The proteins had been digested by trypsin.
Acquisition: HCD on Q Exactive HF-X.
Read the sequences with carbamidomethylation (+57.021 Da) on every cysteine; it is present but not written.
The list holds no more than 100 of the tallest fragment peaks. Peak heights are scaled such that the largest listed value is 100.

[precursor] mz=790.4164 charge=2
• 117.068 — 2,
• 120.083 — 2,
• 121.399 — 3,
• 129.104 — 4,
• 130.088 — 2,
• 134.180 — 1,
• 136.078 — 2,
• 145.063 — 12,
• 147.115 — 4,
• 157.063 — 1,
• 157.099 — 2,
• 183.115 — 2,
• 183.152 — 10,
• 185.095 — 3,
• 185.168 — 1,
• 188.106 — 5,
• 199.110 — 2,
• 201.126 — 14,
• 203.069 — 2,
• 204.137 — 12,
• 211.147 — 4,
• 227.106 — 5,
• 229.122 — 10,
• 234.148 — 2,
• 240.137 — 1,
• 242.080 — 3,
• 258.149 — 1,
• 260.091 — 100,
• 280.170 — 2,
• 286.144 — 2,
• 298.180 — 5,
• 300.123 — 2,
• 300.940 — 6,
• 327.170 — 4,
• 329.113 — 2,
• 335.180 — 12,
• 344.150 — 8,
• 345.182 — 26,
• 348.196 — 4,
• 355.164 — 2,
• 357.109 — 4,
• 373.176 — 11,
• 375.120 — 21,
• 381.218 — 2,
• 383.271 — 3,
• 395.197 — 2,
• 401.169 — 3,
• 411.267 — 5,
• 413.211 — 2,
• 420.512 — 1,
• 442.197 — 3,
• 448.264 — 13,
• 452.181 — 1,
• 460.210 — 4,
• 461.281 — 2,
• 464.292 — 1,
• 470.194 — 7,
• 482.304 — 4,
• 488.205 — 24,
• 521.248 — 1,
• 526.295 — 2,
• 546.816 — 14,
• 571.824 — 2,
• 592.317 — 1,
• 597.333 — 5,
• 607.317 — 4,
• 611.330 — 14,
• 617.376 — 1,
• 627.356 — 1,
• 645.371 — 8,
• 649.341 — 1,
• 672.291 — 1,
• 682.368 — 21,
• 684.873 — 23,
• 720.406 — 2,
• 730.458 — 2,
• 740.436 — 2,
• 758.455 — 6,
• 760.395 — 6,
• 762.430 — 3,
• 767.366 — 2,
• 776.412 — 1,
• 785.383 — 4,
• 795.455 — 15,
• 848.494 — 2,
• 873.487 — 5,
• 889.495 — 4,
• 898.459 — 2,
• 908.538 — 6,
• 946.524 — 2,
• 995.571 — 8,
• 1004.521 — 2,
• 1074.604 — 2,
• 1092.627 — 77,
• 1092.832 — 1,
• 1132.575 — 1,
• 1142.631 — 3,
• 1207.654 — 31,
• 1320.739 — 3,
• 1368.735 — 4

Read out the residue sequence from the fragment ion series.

In neutral form, the 2+ precursor at m/z 790.4164 has a mass of 1578.818 Da.

We read the y series from the C-terminus, starting from water plus a proton (19.018):
y1 147.115: +128.097 = K
y2 204.137: +57.022 = G
y3 335.180: +131.043 = M
y4 448.264: +113.084 = L/I
y5 611.330: +163.066 = Y
y6 682.368: +71.038 = A
y7 795.455: +113.087 = L/I
y8 908.538: +113.083 = L/I
y9 995.571: +87.033 = S
y10 1092.627: +97.056 = P
y11 1207.654: +115.027 = D
y12 1320.739: +113.085 = L/I
How far from the last y ion to MH+? 259.09 = a mass that would fit C(+57.02) + V, or M + Q

b ions in order from the N-terminus, measured from a proton (1.007):
b2 145.063: +144.056 = a mass that would fit G + S
b3 260.091: +115.028 = D
b4 373.176: +113.085 = L/I
b5 488.205: +115.029 = D
b7 672.291: +184.086 = a mass that would fit P + S
b8 785.383: +113.092 = L/I
b9 898.459: +113.076 = L/I
b11 1132.575: +234.116 = a mass that would fit A + Y, or F + S, or H + P

That gives <144.056>DLDPSLLAYLMGK; these steps do not settle the rest. I and L are not distinguished.

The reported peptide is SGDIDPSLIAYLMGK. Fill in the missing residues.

- SG: calculated 144.053, observed 144.056
The peptide's calculated mass is 1578.796 Da.

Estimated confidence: 99%
Annotated peaks: 147.115 (y1+); 204.137 (y2+); 335.180 (y3+); 448.264 (y4+); 611.330 (y5+); 682.368 (y6+); 795.455 (y7+); 908.538 (y8+); 995.571 (y9+); 1092.627 (y10+); 546.816 (y10++); 1207.654 (y11+); 1320.739 (y12+); 145.063 (b2+); 260.091 (b3+); 373.176 (b4+); 488.205 (b5+); 672.291 (b7+); 785.383 (b8+); 898.459 (b9+); 1132.575 (b11+); 129.104 (y1-H2O+); 130.088 (y1-NH3+); 242.080 (b3-H2O+); 355.164 (b4-H2O+); 470.194 (b5-H2O+); 767.366 (b8-H2O+); 117.068 (a2+); 345.182 (a4+); 460.210 (a5+); 157.099 (int. PS-CO); 183.115 (int. SL-H2O); 185.095 (int. PS); 201.126 (int. SL); 229.122 (int. DI); 280.170 (int. PSL-H2O); 286.144 (int. GDI); 298.180 (int. PSL); 300.123 (int. DPS); 344.150 (int. DID); 348.196 (int. IAY); 401.169 (int. GDID); 411.267 (int. PSLI); 413.211 (int. IDPS); 461.281 (int. LIAY); 482.304 (int. PSLIA); 645.371 (int. PSLIAY); 136.078 (Y immonium)